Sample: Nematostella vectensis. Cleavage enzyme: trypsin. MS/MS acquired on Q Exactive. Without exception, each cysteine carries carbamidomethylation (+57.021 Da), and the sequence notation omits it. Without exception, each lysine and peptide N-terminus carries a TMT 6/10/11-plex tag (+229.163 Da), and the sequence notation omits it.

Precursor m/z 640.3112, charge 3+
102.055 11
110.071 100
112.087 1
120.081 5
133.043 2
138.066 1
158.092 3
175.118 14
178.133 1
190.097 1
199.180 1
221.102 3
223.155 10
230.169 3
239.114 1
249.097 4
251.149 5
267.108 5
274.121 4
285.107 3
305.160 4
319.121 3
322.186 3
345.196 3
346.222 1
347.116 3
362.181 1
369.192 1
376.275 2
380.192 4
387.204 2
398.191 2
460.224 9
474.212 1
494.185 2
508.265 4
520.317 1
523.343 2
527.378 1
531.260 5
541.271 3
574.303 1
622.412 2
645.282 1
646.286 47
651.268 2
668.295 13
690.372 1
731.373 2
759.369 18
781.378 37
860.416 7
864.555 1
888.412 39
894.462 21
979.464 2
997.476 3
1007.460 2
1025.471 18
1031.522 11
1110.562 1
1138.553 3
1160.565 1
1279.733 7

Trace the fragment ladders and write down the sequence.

Precursor neutral mass is 1917.912 Da (m/z 640.3112, charge state 3+).

The y-ion series, read from the C-terminus, with a start of 19.018 (water plus a proton):
y1 175.118: +156.100 = R
y2 322.186: +147.068 = F
y3 508.265: +186.079 = W
y4 668.295: +160.030 = C(+57.02)
y5 781.378: +113.083 = L/I
y6 894.462: +113.084 = L/I
y7 1031.522: +137.060 = H
y8 1160.565: +129.043 = E
Mass difference, last y ion to MH+: 758.35 = a gap, left open

b series, read from the N-terminus, beginning at a proton (1.007):
b1 345.196: +344.189 = D with the terminal +229.16
b2 460.224: +115.028 = D
b3 531.260: +71.036 = A
b4 646.286: +115.026 = D
b5 759.369: +113.083 = L/I
b6 888.412: +129.043 = E
b7 1025.471: +137.059 = H
b8 1138.553: +113.082 = L/I

Assigned peptide DDADLEHIICWFR, theoretical mass 1917.925 Da. The ladders do not distinguish L from I.

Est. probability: 90%
Peak labels: 110.07 H immonium | 646.29 b4 | 888.41 b6 | 781.38 y5 | 894.46 y6 | 1025.47 b7 | 759.37 b5 | 175.12 y1 | 668.30 y4 | 102.06 E immonium | 1031.52 y7 | 223.16 int(HI-CO) | 460.22 b2 | 860.42 a6 | 251.15 int(HI) | 120.08 F immonium | 531.26 b3 | 267.11 int(EH) | 380.19 int(LEH) | 508.27 y3 | 274.12 int(IC) | 305.16 y2-NH3 | 249.10 int(EH-H2O) | 319.12 int(CW-CO) | 347.12 int(CW) | 158.09 y1-NH3 | 322.19 y2 | 230.17 tag ion | 997.48 a7 | 345.20 b1 | 1138.55 b8 | 387.20 int(IIC) | 651.27 y4-NH3 | 1007.46 b7-H2O | 731.37 a5 | 133.04 C(cam) immonium | 494.19 int(CWF) | 112.09 R-NH3 immonium | 1160.57 y8 | 362.18 int(LEH-H2O) | 239.11 int(EH-CO) | 1110.56 a8